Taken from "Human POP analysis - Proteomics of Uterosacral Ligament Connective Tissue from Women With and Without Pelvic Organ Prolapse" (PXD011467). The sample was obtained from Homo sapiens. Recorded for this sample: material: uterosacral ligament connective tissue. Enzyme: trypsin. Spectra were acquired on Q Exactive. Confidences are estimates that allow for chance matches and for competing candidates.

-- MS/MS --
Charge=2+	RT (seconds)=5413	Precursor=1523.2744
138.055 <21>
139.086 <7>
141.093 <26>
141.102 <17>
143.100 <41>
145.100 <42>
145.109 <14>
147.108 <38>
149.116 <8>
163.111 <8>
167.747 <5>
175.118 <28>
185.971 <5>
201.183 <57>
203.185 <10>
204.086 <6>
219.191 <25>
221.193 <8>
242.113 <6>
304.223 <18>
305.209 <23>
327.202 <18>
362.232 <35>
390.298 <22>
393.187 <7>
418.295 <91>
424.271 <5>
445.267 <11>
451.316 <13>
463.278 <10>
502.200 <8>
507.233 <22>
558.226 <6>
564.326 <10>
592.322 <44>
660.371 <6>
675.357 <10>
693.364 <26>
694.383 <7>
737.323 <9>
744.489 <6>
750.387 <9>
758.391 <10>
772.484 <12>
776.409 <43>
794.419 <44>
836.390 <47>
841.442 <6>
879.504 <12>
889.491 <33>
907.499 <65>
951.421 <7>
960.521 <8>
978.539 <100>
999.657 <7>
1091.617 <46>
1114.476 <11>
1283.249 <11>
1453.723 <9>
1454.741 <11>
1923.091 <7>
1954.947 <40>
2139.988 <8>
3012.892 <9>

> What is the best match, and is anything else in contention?
(itraq8)-GTETTLALPMASDLLLYDVTENSMR - near certain, 99%

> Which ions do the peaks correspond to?
175.12 = y_1 | 305.21 = cleaved tag | 362.23 = b_1 | 393.19 = y_3 | 445.27 = b_2-18 | 463.28 = b_2 | 507.23 = y_4 | 564.33 = a_3 | 592.32 = b_3 | 675.36 = b_4-18 | 693.36 = b_4 | 737.32 = y_6 | 776.41 = b_5-18 | 794.42 = b_5 | 836.39 = y_7 | 879.50 = a_6 | 889.49 = b_6-18 | 907.50 = b_6 | 951.42 = y_8 | 960.52 = b_7-18 | 978.54 = b_7 | 1091.62 = b_8 | 1114.48 = y_9 | 1453.72 = y_12 | 1954.95 = y_17

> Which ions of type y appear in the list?
y1, y3, y4, y6, y7, y8, y9, y12 and y17.